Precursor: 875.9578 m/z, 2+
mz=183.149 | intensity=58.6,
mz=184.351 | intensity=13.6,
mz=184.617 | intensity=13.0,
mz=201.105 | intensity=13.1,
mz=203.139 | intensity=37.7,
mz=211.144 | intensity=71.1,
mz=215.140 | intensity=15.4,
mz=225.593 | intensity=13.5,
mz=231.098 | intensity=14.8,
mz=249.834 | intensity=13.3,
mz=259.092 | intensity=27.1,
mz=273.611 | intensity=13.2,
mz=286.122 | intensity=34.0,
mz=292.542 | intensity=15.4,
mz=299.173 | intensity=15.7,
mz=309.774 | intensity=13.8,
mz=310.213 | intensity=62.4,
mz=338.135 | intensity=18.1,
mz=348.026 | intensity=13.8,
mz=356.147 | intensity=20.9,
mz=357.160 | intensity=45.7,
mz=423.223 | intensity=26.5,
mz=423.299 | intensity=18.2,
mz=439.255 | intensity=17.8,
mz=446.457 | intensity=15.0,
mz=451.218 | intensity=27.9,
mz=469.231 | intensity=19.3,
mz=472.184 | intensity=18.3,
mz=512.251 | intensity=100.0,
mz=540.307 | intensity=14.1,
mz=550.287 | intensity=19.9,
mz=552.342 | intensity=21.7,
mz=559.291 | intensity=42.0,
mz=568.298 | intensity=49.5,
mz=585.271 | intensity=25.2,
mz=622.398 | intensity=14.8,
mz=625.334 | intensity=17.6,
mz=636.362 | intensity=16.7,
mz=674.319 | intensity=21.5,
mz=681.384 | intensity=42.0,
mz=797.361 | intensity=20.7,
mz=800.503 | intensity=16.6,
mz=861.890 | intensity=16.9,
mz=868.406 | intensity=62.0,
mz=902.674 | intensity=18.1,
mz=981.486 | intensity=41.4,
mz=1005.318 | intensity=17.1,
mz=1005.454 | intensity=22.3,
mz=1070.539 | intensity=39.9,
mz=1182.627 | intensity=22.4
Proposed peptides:
1. EEPIVLPIWDPMGALA 0.99
Elemental formula: C82H127N17O23S
Calculated mass: 1749.9011 Da
Explained intensity: 50%
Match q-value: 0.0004
Protein: Cysteine proteinase 1, mitochondrial (LAP3, Q01532)
Organism: Saccharomyces cerevisiae
Peptide ends: one end was not made by the enzyme
Annotated peaks:
- y2, 203.139
- a2, 231.098
- b2, 259.092
- int(PMG), 286.122
- int(PIV), 310.213
- b3-H2O, 338.135
- b3, 356.147
- int(PMGA), 357.160
- int(PIVL), 423.299
- int(EPIV), 439.255
- b4-H2O, 451.218
- b4, 469.231
- int(PIWD), 512.251
- a5, 540.307
- b5-H2O, 550.287
- y6, 559.291
- b5, 568.298
- y7, 674.319
- b6, 681.384
- y10, 1070.539

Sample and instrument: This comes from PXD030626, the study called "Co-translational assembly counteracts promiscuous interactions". Sample: Saccharomyces cerevisiae. Recorded for this sample: material: affinity pull-down eluate. Protease used: trypsin. The experiment used Orbitrap Fusion Lumos as its mass spectrometer. Fragment peaks have been charge-reduced to 1+ wherever their charge could be determined.